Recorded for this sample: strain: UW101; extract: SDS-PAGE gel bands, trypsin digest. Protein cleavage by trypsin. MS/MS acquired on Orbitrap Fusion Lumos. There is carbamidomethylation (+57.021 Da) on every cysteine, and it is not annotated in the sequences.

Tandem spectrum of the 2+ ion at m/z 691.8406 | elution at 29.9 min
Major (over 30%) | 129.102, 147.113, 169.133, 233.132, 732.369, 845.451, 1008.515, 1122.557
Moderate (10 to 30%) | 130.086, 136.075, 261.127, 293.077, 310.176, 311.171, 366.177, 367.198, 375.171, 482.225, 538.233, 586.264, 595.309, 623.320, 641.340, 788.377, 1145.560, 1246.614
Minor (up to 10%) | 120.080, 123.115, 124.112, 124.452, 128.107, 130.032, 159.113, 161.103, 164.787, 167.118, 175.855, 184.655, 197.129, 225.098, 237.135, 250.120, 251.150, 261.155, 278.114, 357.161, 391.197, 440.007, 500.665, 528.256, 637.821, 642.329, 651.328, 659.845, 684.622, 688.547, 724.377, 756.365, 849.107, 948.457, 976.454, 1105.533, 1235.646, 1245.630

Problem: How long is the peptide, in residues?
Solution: 11 amino acid residues.

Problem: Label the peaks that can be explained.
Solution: 147.11 y1 +K | 310.18 y2 +Y | 367.20 y3 +G | 482.23 y4 +D | 595.31 y5 +I | 732.37 y6 +H | 845.45 y7 +I | 1008.52 y8 +Y | 1122.56 y9 +N | 1235.65 y10 +I | 261.13 b2 +M[+15.9949]I | 375.17 b3 +N | 538.23 b4 +Y | 788.38 b6 +IH | 129.10 y1-H2O | 130.09 y1-NH3 | 1105.53 y9-NH3 | 197.13 b2-CH4SO | 311.17 b3-CH4SO | 357.16 b3-H2O | 724.38 b6-CH4SO | 528.26 b9-H2O^2 | 233.13 a2 | 659.85 precursor-CH4SO^2 | 250.12 internal-NY-CO | 251.15 internal-IH | 278.11 internal-NY | 366.18 internal-HID | 391.20 internal-INY | 136.08 Imm-Y

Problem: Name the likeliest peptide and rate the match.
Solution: M[+15.9949]INYIHIDGYK (prob. 99%)